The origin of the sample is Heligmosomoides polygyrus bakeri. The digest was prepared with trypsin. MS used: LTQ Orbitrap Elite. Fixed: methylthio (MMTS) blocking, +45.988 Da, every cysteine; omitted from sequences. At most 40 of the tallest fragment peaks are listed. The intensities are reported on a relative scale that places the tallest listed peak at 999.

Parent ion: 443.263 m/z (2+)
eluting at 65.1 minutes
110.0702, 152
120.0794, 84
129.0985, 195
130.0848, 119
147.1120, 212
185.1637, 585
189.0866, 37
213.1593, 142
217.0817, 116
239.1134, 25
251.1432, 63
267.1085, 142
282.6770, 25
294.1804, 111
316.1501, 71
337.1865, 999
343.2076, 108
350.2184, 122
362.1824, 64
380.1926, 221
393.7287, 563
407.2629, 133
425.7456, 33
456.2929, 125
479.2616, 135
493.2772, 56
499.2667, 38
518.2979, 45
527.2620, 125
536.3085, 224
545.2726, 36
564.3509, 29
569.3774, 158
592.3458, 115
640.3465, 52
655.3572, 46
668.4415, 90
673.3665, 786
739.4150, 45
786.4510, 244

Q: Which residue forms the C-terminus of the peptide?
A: Lysine, symbol K.

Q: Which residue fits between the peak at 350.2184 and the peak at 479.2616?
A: Difference 129.0432, in line with glutamate (E) (residue mass 129.0426).

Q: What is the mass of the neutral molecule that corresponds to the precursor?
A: 884.511 Da, which is the difference m/z − 1.00728 multiplied by 2.

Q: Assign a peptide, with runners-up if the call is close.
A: {"VLHELFK": 0.99}

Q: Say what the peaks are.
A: y5^2+ 337.1865 | y5 673.3665 | a2 185.1637 | y6^2+ 393.7287 | y6 786.4510 | y4 536.3085 | LHE internal 380.1926 | y1 147.1120 | imm H 110.0702 | HE internal 267.1085 | b2 213.1593 | b4 479.2616 | y3 407.2629 | HELF internal 527.2620 | b3 350.2184 | y1-17 130.0848 | b5 592.3458 | y2 294.1804 | imm F 120.0794 | LHE-18 internal 362.1824 | LHEL internal 493.2772 | y5-18 655.3572 | b6 739.4150 | y4-18 518.2979 | a5 564.3509 | HE-28 internal 239.1134

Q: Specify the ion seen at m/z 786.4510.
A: The peak at m/z 786.4510 is y6: the last 6 residues (LHELFK), charge 1+.

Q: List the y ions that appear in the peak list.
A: y1, y2, y3, y4, y5 and y6.

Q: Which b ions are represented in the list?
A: b2, b3, b4, b5 and b6.

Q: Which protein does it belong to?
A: Saposin B-type domain-containing protein (HPBE_LOCUS24235, A0A183GNG6), residues 81 to 87.